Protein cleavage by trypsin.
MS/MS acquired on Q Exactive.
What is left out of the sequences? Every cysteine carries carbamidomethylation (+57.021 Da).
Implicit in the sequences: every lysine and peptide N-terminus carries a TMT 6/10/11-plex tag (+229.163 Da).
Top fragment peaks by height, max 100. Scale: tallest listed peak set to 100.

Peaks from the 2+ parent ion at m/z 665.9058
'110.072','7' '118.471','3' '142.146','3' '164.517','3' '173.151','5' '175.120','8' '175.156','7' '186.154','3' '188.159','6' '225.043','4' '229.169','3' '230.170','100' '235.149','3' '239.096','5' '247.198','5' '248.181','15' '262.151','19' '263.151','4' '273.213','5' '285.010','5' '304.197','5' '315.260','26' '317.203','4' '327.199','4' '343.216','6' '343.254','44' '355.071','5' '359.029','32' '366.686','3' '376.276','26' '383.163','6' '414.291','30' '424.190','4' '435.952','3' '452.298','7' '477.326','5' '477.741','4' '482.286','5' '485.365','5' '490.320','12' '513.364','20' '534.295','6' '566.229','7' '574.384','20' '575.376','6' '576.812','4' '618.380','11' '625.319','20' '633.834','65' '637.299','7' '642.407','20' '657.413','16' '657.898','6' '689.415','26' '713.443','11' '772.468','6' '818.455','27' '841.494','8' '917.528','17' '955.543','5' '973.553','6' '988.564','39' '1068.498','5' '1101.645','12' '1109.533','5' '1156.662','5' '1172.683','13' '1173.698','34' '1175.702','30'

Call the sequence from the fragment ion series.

The uncharged mass of the precursor at m/z 665.9058 (2+) is 1329.797 Da.

y-ion series, C-terminus onward, starting at 19.018 (water plus a proton):
y1 376.276: +357.258 = K(+229.16)
y2 490.320: +114.044 = N
y3 618.380: +128.060 = Q
y4 689.415: +71.035 = A
y5 818.455: +129.040 = E
y6 917.528: +99.073 = V
y7 988.564: +71.036 = A
Spacing between the final y ion and MH+: 342.24 = L/I with the terminal +229.16

In the b series, reading runs from the N-terminus and begins at a proton (1.007):
b1 343.254: +342.247 = L/I with the terminal +229.16
b2 414.291: +71.037 = A
b3 513.364: +99.073 = V
b4 642.407: +129.043 = E
b5 713.443: +71.036 = A
b6 841.494: +128.051 = Q
b7 955.543: +114.049 = N
Step from the last b ion to MH+ less water: 357.25 = K(+229.16)

So the match is IAVEAQNK, and its mass works out to 1329.802 Da. The steps do not tell L from I, so the letters chosen there are not shown by the ladders.

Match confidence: 0.99
Assignments: 230.170 (tag ion), 315.260 (a1), 343.254 (b1), 376.276 (y1), 414.291 (b2), 485.365 (a3), 490.320 (y2), 513.364 (b3), 618.380 (y3), 642.407 (b4), 689.415 (y4), 713.443 (b5), 818.455 (y5), 841.494 (b6), 917.528 (y6), 955.543 (b7), 988.564 (y7)